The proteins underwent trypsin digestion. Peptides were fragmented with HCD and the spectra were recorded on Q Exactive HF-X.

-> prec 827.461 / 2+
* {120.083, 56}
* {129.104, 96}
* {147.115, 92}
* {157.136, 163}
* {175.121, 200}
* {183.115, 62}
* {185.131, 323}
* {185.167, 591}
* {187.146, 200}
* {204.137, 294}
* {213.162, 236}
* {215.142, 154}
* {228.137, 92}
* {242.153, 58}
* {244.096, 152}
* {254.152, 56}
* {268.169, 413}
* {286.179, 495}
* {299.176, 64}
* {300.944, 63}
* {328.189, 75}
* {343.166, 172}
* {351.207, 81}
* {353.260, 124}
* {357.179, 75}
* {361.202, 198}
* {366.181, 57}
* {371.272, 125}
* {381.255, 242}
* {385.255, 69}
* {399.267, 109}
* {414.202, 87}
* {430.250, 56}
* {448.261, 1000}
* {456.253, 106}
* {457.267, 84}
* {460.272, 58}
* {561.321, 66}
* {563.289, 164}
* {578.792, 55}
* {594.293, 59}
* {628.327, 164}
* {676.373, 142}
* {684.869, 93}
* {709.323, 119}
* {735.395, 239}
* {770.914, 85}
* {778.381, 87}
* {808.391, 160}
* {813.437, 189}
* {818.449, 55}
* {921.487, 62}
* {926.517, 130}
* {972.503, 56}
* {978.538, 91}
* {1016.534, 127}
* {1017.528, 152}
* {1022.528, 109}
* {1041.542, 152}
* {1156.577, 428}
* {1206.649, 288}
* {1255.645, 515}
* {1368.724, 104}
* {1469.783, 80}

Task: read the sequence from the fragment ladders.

A neutral mass of 1652.907 Da follows from the precursor at m/z 827.461 with charge 2+.

The y series is read from the C-terminus and starts from water plus a proton (19.018):
y1 147.115: +128.097 = K
y2 204.137: +57.022 = G
y3 351.207: +147.070 = F
y4 448.261: +97.054 = P
y5 563.289: +115.028 = D
y6 676.373: +113.084 = L/I
y7 813.437: +137.064 = H
y8 926.517: +113.080 = L/I
y9 1041.542: +115.025 = D
y10 1156.577: +115.035 = D
y11 1255.645: +99.068 = V
y12 1368.724: +113.079 = L/I
y13 1469.783: +101.059 = T
How far from the last y ion to MH+? 184.13 = possibly A + L/I (order not shown)

The b ions, taken from the N-terminus, build up from a proton (1.007):
b2 185.131: +184.124 = possibly A + L/I (order not shown)
b3 286.179: +101.048 = T
b4 399.267: +113.088 = L/I
b(n) 978.538: +579.271 = a gap, not read here
b(n) 1206.649: +228.111 = possibly D + L/I, or E + V, or M + P (order not shown)

Sequence with mass gaps: {184.124}TLVDDLHLDPFGK. L is written for L/I.

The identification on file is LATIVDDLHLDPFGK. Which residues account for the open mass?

184.124 = LA (calculated 184.121)
The whole peptide comes to 1652.877 Da, against 1652.907 measured.

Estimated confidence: 0.90
Interpreted peaks: {"y(1)": 147.115, "y(2)": 204.137, "y(3)": 351.207, "y(4)": 448.261, "y(5)": 563.289, "y(6)": 676.373, "y(7)": 813.437, "y(8)": 926.517, "y(9)": 1041.542, "y(10)": 1156.577, "y(10)^2": 578.792, "y(11)": 1255.645, "y(11)^2": 628.327, "y(12)": 1368.724, "y(12)^2": 684.869, "y(13)": 1469.783, "y(13)^2": 735.395, "y(14)^2": 770.914, "b(2)": 185.131, "b(3)": 286.179, "b(4)": 399.267, "b(9)": 978.538, "b(11)": 1206.649, "y(1)-H2O": 129.104, "y(4)-H2O": 430.250, "b(3)-H2O": 268.169, "b(4)-H2O": 381.255, "a(2)": 157.136, "a(4)": 371.272, "parent-H2O^2": 818.449, "internal-IV-CO": 185.167, "internal-TI-CO": 187.146, "internal-IV": 213.162, "internal-TI": 215.142, "internal-IVD": 328.189, "internal-DLH": 366.181, "F immonium": 120.083}